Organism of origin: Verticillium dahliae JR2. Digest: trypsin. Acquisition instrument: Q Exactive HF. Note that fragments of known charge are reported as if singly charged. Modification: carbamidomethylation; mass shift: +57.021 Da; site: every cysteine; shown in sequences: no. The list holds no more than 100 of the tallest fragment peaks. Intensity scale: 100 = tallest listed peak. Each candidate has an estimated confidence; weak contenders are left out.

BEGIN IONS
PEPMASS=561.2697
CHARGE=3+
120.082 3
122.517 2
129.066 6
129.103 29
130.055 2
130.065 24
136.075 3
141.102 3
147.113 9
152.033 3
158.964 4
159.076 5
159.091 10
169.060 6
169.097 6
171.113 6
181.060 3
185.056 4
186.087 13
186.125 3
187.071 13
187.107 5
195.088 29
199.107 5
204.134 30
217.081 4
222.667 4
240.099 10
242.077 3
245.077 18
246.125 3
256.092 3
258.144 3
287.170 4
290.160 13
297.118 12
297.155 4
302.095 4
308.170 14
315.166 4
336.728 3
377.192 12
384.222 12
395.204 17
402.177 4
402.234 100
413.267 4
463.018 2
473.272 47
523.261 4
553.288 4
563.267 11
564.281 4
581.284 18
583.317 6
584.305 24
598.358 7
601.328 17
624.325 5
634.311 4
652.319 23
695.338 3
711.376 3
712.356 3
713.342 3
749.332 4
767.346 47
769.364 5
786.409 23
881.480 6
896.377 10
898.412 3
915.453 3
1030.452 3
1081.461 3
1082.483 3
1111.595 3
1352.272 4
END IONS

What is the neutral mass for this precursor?
Mass (neutral) 1680.787 Da, computed as (m/z − 1.00728) × 3.

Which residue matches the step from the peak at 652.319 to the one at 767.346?
The match is aspartate (D): gap 115.027, residue mass 115.027.

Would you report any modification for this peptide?
No, none to report.

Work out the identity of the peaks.
y1-H2O at 129.103; int AP-CO at 141.102; y1 at 147.113; int TG at 159.076; imm W at 159.091; int AP at 169.097; int GL at 171.113; int GQ at 186.087; y2-H2O at 186.125; int AD at 187.071; y2-NH3 at 187.107; b2 at 195.088; int PT at 199.107; y2 at 204.134; int DE-CO at 217.081; int DE at 245.077; int GLS at 258.144; y3-H2O at 287.170; b3-H2O at 290.160; int QAP at 297.155; b3 at 308.170; b4-H2O at 377.192; y4-H2O at 384.222; b4 at 395.204; y4 at 402.234; y5 at 473.272; a5 at 553.288; b5-H2O at 563.267; b5 at 581.284; y6-H2O at 583.317; y6-NH3 at 584.305; y6 at 601.328; a6 at 624.325; b6-H2O at 634.311; b6 at 652.319; y7-H2O at 711.376; y7-NH3 at 712.356; b7-H2O at 749.332; b7 at 767.346; y8 at 786.409; b8 at 896.377; y9 at 915.453; b10 at 1081.461

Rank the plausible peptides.
- HGLSWADEGQQAPTGK [0.99]

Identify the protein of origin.
Enoyl reductase (ER) domain-containing protein (BJF96_g7639, A0A2J8E3R8), residues 151 to 166.

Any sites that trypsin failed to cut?
No missed sites.